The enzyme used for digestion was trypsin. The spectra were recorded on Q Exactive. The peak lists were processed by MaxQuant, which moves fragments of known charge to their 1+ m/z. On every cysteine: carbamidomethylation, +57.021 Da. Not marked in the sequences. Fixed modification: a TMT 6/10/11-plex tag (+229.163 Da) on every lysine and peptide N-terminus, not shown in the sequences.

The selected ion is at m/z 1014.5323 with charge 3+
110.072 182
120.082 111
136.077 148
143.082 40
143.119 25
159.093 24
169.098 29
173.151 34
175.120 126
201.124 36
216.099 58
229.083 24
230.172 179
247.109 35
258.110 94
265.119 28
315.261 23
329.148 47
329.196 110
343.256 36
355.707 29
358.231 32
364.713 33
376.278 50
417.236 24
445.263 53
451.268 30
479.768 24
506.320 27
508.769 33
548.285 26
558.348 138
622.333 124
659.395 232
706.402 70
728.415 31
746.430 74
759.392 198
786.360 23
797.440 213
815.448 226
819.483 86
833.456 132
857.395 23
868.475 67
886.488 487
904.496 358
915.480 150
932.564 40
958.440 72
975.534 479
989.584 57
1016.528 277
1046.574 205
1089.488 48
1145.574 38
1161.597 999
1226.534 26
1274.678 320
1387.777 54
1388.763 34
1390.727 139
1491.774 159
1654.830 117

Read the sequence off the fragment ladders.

A precursor at m/z 1014.5323 with charge 3+ means a neutral mass of 3040.575 Da.

From the C-terminus, the y series, with water plus one proton (19.018) as its origin:
y1 175.120: +156.102 = R
y3 451.268: +276.148 = perhaps L/I + Y (order unknown)
y5 622.333: +171.065 = perhaps G + N (order unknown)
y6 759.392: +137.059 = H
y? 915.480: +156.088 = perhaps R, or G + V (order unknown)
y? 1016.528: +101.048 = T
y? 1390.727: +374.199 = a gap, not read here
y? 1491.774: +101.047 = T
y? 1654.830: +163.056 = Y
Spacing between the final y ion and MH+: 1386.75 = a gap, not read here

In the b series, reading runs from the N-terminus and begins at a proton (1.007):
b1 358.231: +357.224 = Q with the terminal +229.16
b2 445.263: +87.032 = S
b3 558.348: +113.085 = L/I
b4 659.395: +101.047 = T
b5 746.430: +87.035 = S
b6 833.456: +87.026 = S
b7 904.496: +71.040 = A
b8 975.534: +71.038 = A
b9 1046.574: +71.040 = A
b10 1161.597: +115.023 = D
b11 1274.678: +113.081 = L/I
b12 1387.777: +113.099 = L/I

That gives QSLTSSAAADLLYT[374.199]T[156.088]H[171.065][276.148]R; these steps do not settle the rest. Read L as L or I.

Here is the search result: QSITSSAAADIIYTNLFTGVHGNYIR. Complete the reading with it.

NLF weighs 374.195, for the gap of 374.199.
GV weighs 156.090, for the gap of 156.088.
GN weighs 171.064, for the gap of 171.065.
YI weighs 276.147, for the gap of 276.148.
Calculated mass 3040.582 Da; observed 3040.575 Da.

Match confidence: 99%
Matched peaks: 175.120 y1+ | 451.268 y3+ | 622.333 y5+ | 759.392 y6+ | 915.480 y8+ | 1016.528 y9+ | 508.769 y9++ | 1390.727 y12+ | 1491.774 y13+ | 1654.830 y14+ | 358.231 b1+ | 445.263 b2+ | 558.348 b3+ | 659.395 b4+ | 746.430 b5+ | 833.456 b6+ | 904.496 b7+ | 975.534 b8+ | 1046.574 b9+ | 1161.597 b10+ | 1274.678 b11+ | 1387.777 b12+ | 548.285 y4-NH3+ | 728.415 b5-H2O+ | 815.448 b6-H2O+ | 886.488 b7-H2O+ | 143.082 int(AA) | 201.124 int(SI) | 216.099 int(TN) | 247.109 int(YT-H2O) | 258.110 int(AAD) | 265.119 int(YT) | 329.148 int(AAAD) | 110.072 imm(H) | 120.082 imm(F) | 136.077 imm(Y) | 230.172 whole tag